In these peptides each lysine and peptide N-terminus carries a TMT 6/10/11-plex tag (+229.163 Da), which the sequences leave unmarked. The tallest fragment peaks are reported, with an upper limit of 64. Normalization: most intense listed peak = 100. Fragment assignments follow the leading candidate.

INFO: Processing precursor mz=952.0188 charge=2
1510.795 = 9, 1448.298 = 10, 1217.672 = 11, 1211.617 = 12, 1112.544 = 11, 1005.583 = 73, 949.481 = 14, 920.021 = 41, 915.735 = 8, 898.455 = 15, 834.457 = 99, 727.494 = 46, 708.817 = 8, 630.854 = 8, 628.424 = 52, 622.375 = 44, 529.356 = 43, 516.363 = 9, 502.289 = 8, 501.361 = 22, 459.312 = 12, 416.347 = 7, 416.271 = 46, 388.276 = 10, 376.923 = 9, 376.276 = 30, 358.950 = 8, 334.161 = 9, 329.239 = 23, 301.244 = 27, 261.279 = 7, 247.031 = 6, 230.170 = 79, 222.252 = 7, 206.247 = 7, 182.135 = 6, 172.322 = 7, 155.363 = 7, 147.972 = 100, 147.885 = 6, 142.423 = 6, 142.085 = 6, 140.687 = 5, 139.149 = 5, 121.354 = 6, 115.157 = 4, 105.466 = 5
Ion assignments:
* 376.276 = y1
* 898.455 = y5
* 329.239 = b1
* 416.271 = b2
* 529.356 = b3
* 628.424 = b4
* 727.494 = b5
* 1005.583 = b7
* 1217.672 = b9
* 459.312 = y2-CH4SO
* 622.375 = y3-CH4SO
* 834.457 = y5-CH4SO
* 949.481 = y6-CH4SO
* 1112.544 = y7-CH4SO
* 1211.617 = y8-CH4SO
* 1510.795 = y11-CH4SO
* 301.244 = a1
* 388.276 = a2
* 501.361 = a3
* 920.021 = precursor-CH4SO(2+)
* 230.170 = cleaved tag
Candidate: VSLVVYDPDYM(ox)K
Match confidence: 99%
Mods: oxidation on M11; Elemental formula: C82[13C]8H141N15[15N]2O25S; Theoretical neutral mass: 1902.0214 Da; Explained intensity: 72%; Bonds covered: 8 of 11; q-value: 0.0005; Order not fixed by the main ion series: Y6-D7, P8-D9, Y10-M11

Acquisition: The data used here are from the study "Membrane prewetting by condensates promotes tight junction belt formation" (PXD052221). The biological source of the sample is Canis lupus familiaris. Sample conditions: strain: MDCK-II. Peptides were generated by digestion with trypsin. What were the spectra measured on? Orbitrap Fusion Lumos.